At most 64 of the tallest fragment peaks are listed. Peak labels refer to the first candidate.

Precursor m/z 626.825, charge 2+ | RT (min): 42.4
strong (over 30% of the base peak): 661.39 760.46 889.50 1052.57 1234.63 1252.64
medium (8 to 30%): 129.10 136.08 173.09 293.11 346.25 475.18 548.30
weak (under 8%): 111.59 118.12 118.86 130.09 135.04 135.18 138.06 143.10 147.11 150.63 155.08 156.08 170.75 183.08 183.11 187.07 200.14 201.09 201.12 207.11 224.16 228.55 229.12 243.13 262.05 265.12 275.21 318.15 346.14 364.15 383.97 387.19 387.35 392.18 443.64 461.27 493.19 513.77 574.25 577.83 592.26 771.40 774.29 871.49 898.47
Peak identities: precursor at 1252.64; y9 at 1052.57; y6 at 661.39; y7 at 760.46; y8 at 889.50; immonium Y at 136.08; y5 at 548.30; int YE at 293.11; b4-H2O at 475.18; y3 at 346.25; y1-H2O at 129.10; a2 at 173.09; b2 at 201.09; b4 at 493.19; b5-H2O at 574.25; y2 at 275.21; int YEV at 392.18; b3-H2O at 346.14; y8-H2O at 871.49; int YE-CO at 265.12; y4 at 461.27; int AK at 200.14; b3 at 364.15; int LS at 201.12; b5 at 592.26; b2-H2O at 183.08; int LS-H2O at 183.11; y1 at 147.11; int LSDA at 387.19; y1-NH3 at 130.09; int DA at 187.07; int EV at 229.12
Matches: {"EAYEVLSDAKK": "very strong"}
Modifications: none; Calculated mass: 1251.6347 Da; Precursor neutral mass: 1251.635 Da; Residues whose order the peaks leave open: E1-A2

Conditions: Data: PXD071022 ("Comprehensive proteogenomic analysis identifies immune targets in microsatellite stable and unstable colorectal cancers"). Origin (species): Homo sapiens. HLA class I immunopeptidomics of primary colorectal tumours was combined with matched RNA-seq. The aim was to find tumour-associated and aberrantly expressed tumour-specific antigens, and to test whether microsatellite-stable tumours are antigen poor compared with microsatellite-unstable ones. Each tumour gave one immunoprecipitation, injected twice. The sample: material: primary tumor tissue (colon); clinical group: colorectal adenocarcinoma; extract: HLA class I peptides (W6/32 immunoprecipitation). Which protease was used? None; the peptides were measured undigested. Spectrometer: Orbitrap Ascend.